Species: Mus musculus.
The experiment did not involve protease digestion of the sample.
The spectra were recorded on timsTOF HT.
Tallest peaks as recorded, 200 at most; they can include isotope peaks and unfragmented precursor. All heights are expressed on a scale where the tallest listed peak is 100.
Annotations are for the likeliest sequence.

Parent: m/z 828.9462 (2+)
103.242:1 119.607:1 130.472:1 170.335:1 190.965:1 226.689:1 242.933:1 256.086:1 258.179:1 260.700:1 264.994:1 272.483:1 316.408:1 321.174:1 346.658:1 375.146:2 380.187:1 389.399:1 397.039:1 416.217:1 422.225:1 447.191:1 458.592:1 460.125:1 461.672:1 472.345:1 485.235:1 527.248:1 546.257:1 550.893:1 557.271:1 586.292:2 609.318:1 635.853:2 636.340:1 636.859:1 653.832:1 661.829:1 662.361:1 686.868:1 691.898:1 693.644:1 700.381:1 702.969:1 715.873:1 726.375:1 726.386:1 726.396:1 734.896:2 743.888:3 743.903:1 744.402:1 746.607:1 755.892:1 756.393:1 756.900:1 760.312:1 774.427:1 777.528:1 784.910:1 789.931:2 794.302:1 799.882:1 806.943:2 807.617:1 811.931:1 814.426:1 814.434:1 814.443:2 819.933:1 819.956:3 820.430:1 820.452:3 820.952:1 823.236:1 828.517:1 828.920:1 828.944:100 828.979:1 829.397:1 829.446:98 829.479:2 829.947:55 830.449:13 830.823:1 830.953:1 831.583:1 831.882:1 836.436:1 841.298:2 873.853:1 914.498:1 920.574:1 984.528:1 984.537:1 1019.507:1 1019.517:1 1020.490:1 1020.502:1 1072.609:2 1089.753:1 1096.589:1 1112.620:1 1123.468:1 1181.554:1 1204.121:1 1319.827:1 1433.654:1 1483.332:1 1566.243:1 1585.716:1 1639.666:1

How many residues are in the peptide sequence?
16 residues long.

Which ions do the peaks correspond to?
321.174: y3; 422.225: y4; 814.434: y7; 984.537: y9; 1112.620: y10; 635.853: y12²⁺; 700.381: y13²⁺; 743.888: y14²⁺; 1072.609: b11; 755.892: b15²⁺; 734.896: y14-H2O²⁺; 784.910: y15-NH3²⁺; 527.248: b6-H2O; 726.375: b8-H2O; 609.318: b12-H2O²⁺; 819.933: precursor-H2O²⁺; 828.944: precursor²⁺; 416.217: internal EGTK; 756.393: b15²⁺ isotope; 756.900: b15²⁺ 2nd isotope; 820.430: precursor-H2O²⁺ isotope; 829.446: precursor²⁺ isotope; 829.947: precursor²⁺ 2nd isotope; 830.449: precursor²⁺ 3rd isotope

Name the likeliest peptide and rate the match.
#1 AVSEGTKAVTKYTSSK	near certain, 99%

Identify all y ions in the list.
y3, y4, y7, y9, y10, y12, y13 and y14.

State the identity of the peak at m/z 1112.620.
m/z: 1112.620 | Ion: y10 | Description: the last 10 residues (KAVTKYTSSK), charge 1+

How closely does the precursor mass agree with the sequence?
The error is +2.9 ppm, given a calculated m/z of 828.9438.